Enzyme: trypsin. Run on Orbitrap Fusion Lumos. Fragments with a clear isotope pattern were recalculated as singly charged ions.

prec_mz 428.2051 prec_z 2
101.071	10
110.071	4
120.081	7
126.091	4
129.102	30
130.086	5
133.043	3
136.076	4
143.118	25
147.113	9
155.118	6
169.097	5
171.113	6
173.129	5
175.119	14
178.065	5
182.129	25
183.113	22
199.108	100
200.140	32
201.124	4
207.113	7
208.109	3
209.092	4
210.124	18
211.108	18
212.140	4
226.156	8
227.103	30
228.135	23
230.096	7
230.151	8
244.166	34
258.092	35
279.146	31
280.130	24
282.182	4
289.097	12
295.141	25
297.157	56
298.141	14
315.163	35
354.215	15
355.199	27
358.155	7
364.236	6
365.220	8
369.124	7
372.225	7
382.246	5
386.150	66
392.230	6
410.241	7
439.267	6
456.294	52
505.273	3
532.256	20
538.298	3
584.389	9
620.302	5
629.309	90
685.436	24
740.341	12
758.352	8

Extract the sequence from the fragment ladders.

Taking the precursor at m/z 428.2051 with its charge of 2+, we get a neutral mass of 854.396 Da.

We read the y series from the C-terminus, starting from water plus a proton (19.018):
y1 147.113: +128.095 = K
y2 244.166: +97.053 = P
y3 372.225: +128.059 = Q
y4 532.256: +160.031 = C(+57.02)
y5 629.309: +97.053 = P
y6 758.352: +129.043 = E
The whole peptide (MH+) lies 97.05 above the last y ion, matching P

The peptide matched here is PEPC(cam)QPK; its mass is calculated as 854.396 Da.

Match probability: 99%
Assigned peaks:
ion	m/z
y1	147.113
y2	244.166
y3	372.225
y4	532.256
y5	629.309
y6	758.352
b2	227.103
y1-H2O	129.102
y1-NH3	130.086
y2-H2O	226.156
y3-H2O	354.215
y3-NH3	355.199
y6-H2O	740.341
b2-H2O	209.092
a2	199.108
int PC(cam)Q	386.150
imm. Q	101.071
imm. C(cam)	133.043